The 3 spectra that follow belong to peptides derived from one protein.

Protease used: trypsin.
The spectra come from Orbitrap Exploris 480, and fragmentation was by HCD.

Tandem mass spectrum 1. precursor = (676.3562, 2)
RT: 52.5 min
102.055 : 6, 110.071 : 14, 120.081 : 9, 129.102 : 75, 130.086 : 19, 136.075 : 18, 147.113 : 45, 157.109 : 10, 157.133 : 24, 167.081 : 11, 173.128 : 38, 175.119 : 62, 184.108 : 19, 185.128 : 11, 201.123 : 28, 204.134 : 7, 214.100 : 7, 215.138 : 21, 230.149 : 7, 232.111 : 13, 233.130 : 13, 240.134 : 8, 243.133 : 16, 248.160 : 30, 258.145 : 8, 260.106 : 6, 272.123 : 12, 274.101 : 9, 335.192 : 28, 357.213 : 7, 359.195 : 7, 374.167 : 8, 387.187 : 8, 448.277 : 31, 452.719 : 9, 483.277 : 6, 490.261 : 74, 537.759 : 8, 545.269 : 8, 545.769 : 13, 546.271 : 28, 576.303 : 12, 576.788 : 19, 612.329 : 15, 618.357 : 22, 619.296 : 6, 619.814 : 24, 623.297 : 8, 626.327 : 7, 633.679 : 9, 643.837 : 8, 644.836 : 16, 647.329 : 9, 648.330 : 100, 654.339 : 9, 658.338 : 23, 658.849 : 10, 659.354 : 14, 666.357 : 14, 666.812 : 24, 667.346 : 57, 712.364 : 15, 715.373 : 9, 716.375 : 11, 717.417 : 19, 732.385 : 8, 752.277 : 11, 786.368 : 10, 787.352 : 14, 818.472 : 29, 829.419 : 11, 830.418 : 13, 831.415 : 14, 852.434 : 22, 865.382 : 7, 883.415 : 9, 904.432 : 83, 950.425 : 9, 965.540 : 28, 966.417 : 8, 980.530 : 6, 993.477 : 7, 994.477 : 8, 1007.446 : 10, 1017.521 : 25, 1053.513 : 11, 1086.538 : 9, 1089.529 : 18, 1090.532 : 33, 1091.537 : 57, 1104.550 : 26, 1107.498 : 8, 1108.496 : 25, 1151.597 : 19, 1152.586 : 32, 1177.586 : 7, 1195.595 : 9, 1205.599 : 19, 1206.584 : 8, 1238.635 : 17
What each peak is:
- y1-H2O, 129.102
- y1-NH3, 130.086
- imm(Y), 136.075
- y1, 147.113
- y2-H2O, 230.149
- y2, 248.160
- y3, 335.192
- y4, 448.277
- b8²⁺, 452.719
- y5-NH3, 546.271
- b5, 619.296
- parent-H2O²⁺, 667.346
- y7-NH3, 716.375
- b6, 732.385
- b8, 904.432
- b9, 1017.521
- b10-H2O, 1086.538
- b10, 1104.550
- y11-H2O, 1177.586
- y11, 1195.595
- b11, 1205.599
Call: RPAMYIGDISTK, very strong, 99%
Probably mixed in: TVGDKWSYLQR (2+, m/z 676.85): y1 175.119, b2 201.123, b3 258.145, y5 666.357, y6 852.434, y7 980.530

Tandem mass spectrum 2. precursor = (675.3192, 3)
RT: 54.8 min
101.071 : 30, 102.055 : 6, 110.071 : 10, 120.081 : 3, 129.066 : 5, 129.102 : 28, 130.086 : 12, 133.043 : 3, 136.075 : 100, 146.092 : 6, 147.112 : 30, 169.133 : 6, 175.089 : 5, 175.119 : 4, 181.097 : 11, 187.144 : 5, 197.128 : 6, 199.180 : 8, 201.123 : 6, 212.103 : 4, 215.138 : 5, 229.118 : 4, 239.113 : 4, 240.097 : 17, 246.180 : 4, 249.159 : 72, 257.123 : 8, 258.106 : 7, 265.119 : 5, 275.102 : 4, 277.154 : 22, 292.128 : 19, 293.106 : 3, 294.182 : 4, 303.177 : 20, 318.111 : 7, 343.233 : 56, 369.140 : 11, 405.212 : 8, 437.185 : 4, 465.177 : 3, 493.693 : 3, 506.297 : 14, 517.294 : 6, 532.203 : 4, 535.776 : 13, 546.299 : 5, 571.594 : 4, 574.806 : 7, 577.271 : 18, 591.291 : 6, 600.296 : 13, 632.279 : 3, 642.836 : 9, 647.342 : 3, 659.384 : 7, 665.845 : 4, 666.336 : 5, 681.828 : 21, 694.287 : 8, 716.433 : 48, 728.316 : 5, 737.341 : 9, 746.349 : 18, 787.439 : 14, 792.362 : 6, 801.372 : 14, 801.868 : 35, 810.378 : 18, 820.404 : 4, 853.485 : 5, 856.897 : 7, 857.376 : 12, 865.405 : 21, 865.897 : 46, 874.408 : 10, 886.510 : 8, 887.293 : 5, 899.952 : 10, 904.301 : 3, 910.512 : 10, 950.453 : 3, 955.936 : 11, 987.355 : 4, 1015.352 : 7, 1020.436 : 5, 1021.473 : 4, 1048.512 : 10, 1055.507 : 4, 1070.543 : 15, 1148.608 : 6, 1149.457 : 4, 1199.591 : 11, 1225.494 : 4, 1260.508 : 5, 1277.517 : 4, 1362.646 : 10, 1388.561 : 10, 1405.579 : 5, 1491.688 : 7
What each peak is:
- imm(Q), 101.071
- imm(E), 102.055
- imm(H), 110.071
- y1-H2O, 129.102
- y1-NH3, 130.086
- imm(C(cam)), 133.043
- imm(Y), 136.075
- y1, 147.112
- int(PV-CO), 169.133
- int(PV), 197.128
- int(QE-H2O), 240.097
- y2, 246.180
- a2, 249.159
- int(QQ), 257.123
- int(QE), 258.106
- b2, 277.154
- int(YQ), 292.128
- y3, 343.233
- b3, 405.212
- y4, 506.297
- y9²⁺, 535.776
- y10-H2O²⁺, 591.291
- y10²⁺, 600.296
- y11²⁺, 681.828
- b11-H2O²⁺, 694.287
- y6, 716.433
- y12-H2O²⁺, 737.341
- y12²⁺, 746.349
- y13-H2O²⁺, 801.372
- y13-NH3²⁺, 801.868
- y13²⁺, 810.378
- y7, 853.485
- y14-H2O²⁺, 865.405
- y14-NH3²⁺, 865.897
- y14²⁺, 874.408
- y8, 910.512
- y15²⁺, 955.936
- y9, 1070.543
- y10, 1199.591
- y11, 1362.646
- b11-NH3, 1388.561
- b11, 1405.579
- y12, 1491.688
Call: IYQQEYEC[Carbamidomethyl]GHPLYPVK, strong, 90%
Probably mixed in: AMDFVQLKDQR (2+, m/z 675.84): y1 175.119, y2 303.177, b3 318.111, b4 465.177, y4 546.299, y5 659.384, y6 787.439, y7 886.510, b9 1048.512, y9 1148.608

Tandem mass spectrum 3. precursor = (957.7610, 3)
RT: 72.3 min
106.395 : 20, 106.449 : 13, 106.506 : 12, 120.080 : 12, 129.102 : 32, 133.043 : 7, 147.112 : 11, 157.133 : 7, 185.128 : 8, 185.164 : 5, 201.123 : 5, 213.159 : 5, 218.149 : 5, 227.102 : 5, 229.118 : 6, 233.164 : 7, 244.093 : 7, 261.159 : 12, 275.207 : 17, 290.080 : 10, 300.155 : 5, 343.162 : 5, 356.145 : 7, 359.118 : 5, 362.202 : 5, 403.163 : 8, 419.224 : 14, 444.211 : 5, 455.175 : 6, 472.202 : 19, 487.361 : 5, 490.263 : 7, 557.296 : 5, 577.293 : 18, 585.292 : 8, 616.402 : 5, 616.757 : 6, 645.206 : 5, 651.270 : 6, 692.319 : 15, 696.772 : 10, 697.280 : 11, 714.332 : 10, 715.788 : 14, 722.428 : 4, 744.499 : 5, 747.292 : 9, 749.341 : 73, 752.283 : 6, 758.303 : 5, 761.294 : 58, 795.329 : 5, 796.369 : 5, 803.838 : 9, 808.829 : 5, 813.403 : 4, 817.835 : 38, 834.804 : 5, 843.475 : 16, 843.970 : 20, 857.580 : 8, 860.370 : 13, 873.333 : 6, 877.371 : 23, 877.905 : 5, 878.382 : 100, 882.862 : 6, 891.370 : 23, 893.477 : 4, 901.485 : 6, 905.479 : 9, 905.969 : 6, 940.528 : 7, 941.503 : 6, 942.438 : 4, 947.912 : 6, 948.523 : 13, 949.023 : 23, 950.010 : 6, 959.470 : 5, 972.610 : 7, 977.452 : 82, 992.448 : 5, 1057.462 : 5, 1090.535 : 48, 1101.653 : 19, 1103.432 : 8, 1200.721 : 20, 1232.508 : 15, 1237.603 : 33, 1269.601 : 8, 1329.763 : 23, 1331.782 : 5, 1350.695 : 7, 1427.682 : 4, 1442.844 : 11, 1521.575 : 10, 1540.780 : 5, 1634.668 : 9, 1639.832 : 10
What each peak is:
- imm(F), 120.080
- y1-H2O, 129.102
- imm(C(cam)), 133.043
- y1, 147.112
- a2, 157.133
- b2, 185.128
- int(LV-CO), 185.164
- y2-NH3, 201.123
- int(LV), 213.159
- y2, 218.149
- int(PE), 227.102
- int(LF-CO), 233.164
- int(LF), 261.159
- int(EC[Carbamidomethyl]), 290.080
- b3, 300.155
- int(PEE), 356.145
- y4, 362.202
- int(C[Carbamidomethyl]EL), 403.163
- y5, 419.224
- y6, 490.263
- y7, 577.293
- b11²⁺, 616.757
- y8, 692.319
- b12²⁺, 696.772
- b12²⁺ M+1, 697.280
- y9, 749.341
- b13-H2O²⁺, 752.283
- int(PEEC[Carbamidomethyl]EL), 758.303
- b13²⁺, 761.294
- b14-H2O²⁺, 808.829
- b14²⁺, 817.835
- y10-H2O, 860.370
- b8, 877.371
- y10, 878.382
- b15-NH3²⁺, 882.862
- b15²⁺, 891.370
- b16²⁺, 947.912
- y11, 977.452
- y12, 1090.535
- b11, 1232.508
- y13, 1237.603
- y14, 1350.695
- b13, 1521.575
- b14, 1634.668
Call: LADC[Carbamidomethyl]SSKDPEEC[Carbamidomethyl]ELFLVEGDSAGGSAK, very strong, 99%
Probably mixed in: LDNELEVEDLKELVKK (2+, m/z 957.52): b2 229.118, y2 275.207, b3 343.162, b4 472.202, y4 487.361, y5 616.402, b6 714.332, y6 744.499, y7 857.580, b8 942.438, y8 972.610, b9 1057.462, y9 1101.653, y10 1200.721, y11 1329.763, b12 1427.682, y12 1442.844, b13 1540.780, b14 1639.832

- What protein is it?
  DNA gyrase subunit B (gyrB, A0A139KTQ8, Bacteroides intestinalis).

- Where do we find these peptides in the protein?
  RPAMYIGDISTK (30-41), IYQQEYECGHPLYPVK (147-162), LADCSSKDPEECELFLVEGDSAGGSAK (419-445).

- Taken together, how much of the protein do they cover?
  Of 653 residues, they cover 55 (8%).